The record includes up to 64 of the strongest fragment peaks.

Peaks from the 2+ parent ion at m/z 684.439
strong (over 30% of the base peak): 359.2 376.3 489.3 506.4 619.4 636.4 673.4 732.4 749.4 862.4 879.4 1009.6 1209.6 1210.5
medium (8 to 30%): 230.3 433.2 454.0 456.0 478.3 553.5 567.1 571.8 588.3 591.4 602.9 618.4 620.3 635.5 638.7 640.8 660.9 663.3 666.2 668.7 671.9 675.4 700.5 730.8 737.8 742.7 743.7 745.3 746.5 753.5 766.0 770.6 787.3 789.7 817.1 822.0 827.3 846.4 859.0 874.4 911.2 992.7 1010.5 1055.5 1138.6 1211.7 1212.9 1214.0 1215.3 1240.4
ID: [+229.1629]-EFIIFLK[+229.1629] (firm)
Mods: a TMT 6/10/11-plex tag on the N-terminus and a TMT 6/10/11-plex tag on K7 | Calculated mass: 1366.8630 Da | Bond coverage: 6 of 6 | Observed mass: 1366.863 Da
Fragment ions: y(4) at 749.4, b(4) at 732.4, b(3) at 619.4, y(1) at 376.3, b(2) at 506.4, y(3) at 636.4, b(5) at 879.4, b(1) at 359.2, y(5) at 862.4, y(2) at 489.3, y(6) at 1009.6, a(3) at 591.4, parent-H2O^2 at 675.4, b(6) or y(6)-NH3 at 992.7, b(3) iso1 at 620.3, y(6) iso1 at 1010.5, y(3)-H2O at 618.4, a(2) at 478.3

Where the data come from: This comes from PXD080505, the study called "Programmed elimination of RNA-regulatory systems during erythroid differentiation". The study's record names Homo sapiens and Mus musculus. Conditions of this sample: material: sorted blood reticulocytes; method: TMT multiplexed, SPS-MS3 with FAIMS; fraction: BPRP fraction 08. The sample was digested using trypsin. Method used for fragmentation: CID. Fragment tolerance: 0.5 m/z.